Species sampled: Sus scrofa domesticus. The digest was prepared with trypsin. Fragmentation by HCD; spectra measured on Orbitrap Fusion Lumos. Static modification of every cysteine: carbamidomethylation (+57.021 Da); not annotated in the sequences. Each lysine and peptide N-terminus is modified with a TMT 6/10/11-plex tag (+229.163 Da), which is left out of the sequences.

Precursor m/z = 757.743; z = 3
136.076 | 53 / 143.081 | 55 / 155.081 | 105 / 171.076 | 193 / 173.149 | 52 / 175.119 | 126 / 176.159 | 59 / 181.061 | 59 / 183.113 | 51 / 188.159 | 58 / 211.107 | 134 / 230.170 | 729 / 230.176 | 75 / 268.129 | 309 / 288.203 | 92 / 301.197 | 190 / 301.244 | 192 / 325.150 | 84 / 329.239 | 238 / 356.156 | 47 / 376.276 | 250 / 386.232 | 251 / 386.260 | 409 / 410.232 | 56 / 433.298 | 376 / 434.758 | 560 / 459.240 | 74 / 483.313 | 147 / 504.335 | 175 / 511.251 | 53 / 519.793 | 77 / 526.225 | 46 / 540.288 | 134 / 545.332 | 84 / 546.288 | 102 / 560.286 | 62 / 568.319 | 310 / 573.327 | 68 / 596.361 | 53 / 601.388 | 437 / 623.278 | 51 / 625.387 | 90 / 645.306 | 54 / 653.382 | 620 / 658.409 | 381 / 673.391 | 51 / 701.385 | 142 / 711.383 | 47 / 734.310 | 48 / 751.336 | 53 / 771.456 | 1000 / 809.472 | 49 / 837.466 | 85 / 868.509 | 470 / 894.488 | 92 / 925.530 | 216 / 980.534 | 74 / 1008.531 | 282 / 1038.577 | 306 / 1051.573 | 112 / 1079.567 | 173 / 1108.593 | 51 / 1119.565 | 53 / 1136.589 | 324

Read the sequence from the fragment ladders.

For the precursor at m/z 757.743 in charge state 3+, the neutral mass is 2270.207 Da.

y ladder (C-terminus first), start = water + proton (19.018):
y1 376.276: +357.258 = K(+229.16)
y2 433.298: +57.022 = G
y3 504.335: +71.037 = A
y4 601.388: +97.053 = P
y5 658.409: +57.021 = G
y6 771.456: +113.047 = P(+15.99)
y7 868.509: +97.053 = P
y8 925.530: +57.021 = G
y9 1038.577: +113.047 = P(+15.99)
Delta mass, final y ion to intact peptide (MH+): 1232.64 = an open gap

b series, read from the N-terminus, beginning at a proton (1.007):
b1 329.239: +328.232 = V with the terminal +229.16
b2 386.260: +57.021 = G
b3 483.313: +97.053 = P
b4 596.361: +113.048 = P(+15.99)
b5 653.382: +57.021 = G
b7 837.466: +184.084 = possibly P + S
b8 894.488: +57.022 = G
b9 1008.531: +114.043 = N
b10 1079.567: +71.036 = A
b11 1136.589: +57.022 = G

Joining the ladders at b 1136.589 and y 1038.577: 97.06 = P

Sequence with mass gaps: VGPP(+15.99)G[184.084 Da]GNAGPP(+15.99)GPP(+15.99)GPAGK.

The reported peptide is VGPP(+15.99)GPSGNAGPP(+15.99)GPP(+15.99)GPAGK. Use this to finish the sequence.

- PS: calculated 184.085, observed 184.084
Total: 2270.206 Da calculated, 2270.207 Da from the precursor.

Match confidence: highly likely, 90%
Annotation: y(1) = 376.276, y(2) = 433.298, y(3) = 504.335, y(4) = 601.388, y(4)^2 = 301.197, y(5) = 658.409, y(6) = 771.456, y(6)^2 = 386.232, y(7) = 868.509, y(7)^2 = 434.758, y(8) = 925.530, y(9) = 1038.577, y(9)^2 = 519.793, y(10)^2 = 568.319, b(1) = 329.239, b(2) = 386.260, b(3) = 483.313, b(4) = 596.361, b(5) = 653.382, b(7) = 837.466, b(8) = 894.488, b(9) = 1008.531, b(10) = 1079.567, b(11) = 1136.589, b(11)-NH3 = 1119.565, a(1) = 301.244, a(5) = 625.387, a(7) = 809.472, a(9) = 980.534, a(10) = 1051.573, a(11) = 1108.593, internal-P(+15.99)G-CO = 143.081, internal-GP = 155.081, internal-P(+15.99)G = 171.076, internal-PP(+15.99)-CO = 183.113, internal-PP(+15.99) = 211.107, internal-GPP(+15.99) = 268.129, internal-GPP(+15.99)G = 325.150, internal-PSGN = 356.156, internal-P(+15.99)GPSGN = 526.225, cleaved tag = 230.170